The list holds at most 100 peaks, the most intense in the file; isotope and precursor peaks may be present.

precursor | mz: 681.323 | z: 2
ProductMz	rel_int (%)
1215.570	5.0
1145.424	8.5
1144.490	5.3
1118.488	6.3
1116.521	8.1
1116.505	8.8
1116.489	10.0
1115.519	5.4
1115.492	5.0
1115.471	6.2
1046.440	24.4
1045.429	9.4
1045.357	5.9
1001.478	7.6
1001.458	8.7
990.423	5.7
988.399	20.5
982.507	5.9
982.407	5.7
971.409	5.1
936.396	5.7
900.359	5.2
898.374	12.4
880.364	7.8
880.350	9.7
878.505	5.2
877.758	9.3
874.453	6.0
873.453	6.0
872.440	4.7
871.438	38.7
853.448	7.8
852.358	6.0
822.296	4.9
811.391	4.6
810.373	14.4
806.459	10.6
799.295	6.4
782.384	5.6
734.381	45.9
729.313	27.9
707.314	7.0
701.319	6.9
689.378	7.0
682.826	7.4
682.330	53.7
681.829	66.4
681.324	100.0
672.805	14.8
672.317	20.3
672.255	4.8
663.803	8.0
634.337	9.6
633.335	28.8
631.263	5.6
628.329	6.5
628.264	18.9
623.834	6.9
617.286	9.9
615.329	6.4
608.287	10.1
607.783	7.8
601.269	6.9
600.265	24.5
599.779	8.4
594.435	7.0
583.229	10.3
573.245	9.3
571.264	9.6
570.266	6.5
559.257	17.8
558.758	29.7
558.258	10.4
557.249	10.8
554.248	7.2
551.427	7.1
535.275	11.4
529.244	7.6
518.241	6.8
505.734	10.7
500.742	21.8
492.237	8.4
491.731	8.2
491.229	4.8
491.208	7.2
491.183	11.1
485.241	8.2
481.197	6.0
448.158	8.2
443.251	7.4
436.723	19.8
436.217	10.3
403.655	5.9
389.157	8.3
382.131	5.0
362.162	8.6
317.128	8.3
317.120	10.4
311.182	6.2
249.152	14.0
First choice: FVDEHTVC[+57.0215]GVAK [firm, 99%]
Mods: carbamidomethylation on C8
Chemical formula: C59H92N16O19S
Cleavages seen: 9 of 11
Specificity: one end was not made by the enzyme
Fragment annotation:
ion	m/z
b3	362.162
internal DEH	382.131
y8(2+)	436.217
internal VDEH	481.197
b4	491.208
y9-H2O(2+)	491.731
y9-NH3(2+)	492.237
y9(2+)	500.742
y11(2+)	607.783
y11(2+) isotope	608.287
b5	628.264
y6	633.335
y6 isotope	634.337
prec-H2O(2+)	672.317
prec-NH3(2+)	672.805
prec(2+)	681.324
prec(2+) isotope	681.829
prec(2+) 2nd isotope	682.330
prec(2+) 3rd isotope	682.826
a6	701.319
b6	729.313
y7	734.381
b7-H2O	810.373
y8	871.438
y8 isotope	872.440
b8	988.399
b9	1045.429
y10	1115.519
a10	1116.505
b10	1144.490

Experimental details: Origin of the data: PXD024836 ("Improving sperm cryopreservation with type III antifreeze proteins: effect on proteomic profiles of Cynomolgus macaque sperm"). Sample conditions: organism: Macaca fascicularis; material: sperm. Enzyme used for proteolysis: trypsin. Acquisition was done on timsTOF Pro.